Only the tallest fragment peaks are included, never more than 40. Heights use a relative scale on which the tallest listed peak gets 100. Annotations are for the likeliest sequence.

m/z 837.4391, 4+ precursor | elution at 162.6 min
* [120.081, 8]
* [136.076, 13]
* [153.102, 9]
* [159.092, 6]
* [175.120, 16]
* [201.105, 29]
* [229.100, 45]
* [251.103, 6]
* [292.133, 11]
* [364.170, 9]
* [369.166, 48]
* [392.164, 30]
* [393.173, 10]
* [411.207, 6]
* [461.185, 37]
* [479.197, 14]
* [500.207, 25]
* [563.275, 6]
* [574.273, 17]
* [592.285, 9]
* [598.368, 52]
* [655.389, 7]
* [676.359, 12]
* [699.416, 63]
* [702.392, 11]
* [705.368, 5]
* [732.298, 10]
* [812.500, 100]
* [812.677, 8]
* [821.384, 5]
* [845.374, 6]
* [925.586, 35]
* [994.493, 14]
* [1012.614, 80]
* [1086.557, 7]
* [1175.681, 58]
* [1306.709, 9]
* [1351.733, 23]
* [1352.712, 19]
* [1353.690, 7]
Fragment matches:
292.133 y2 +C(+57.02)L
393.173 y3 +T
563.275 b10(2+)
676.359 b12(2+) +LL
994.493 b18(2+)
1086.557 b20(2+) +LA
120.081 imm. F
Best candidate: SGNTFRPEVHLLPPPSEELALNELVTLTC(+57.02)L 60%
Neutral mass: 3345.727 Da

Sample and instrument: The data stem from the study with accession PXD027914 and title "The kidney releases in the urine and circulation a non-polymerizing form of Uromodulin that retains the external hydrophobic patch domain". The origin of the sample is Homo sapiens. Sample details: material: urine; method: Orbitrap Exploris 480, FAIMS 3 compensation voltages, 180 min gradient. The proteins had been digested by trypsin. Fragmentation = HCD.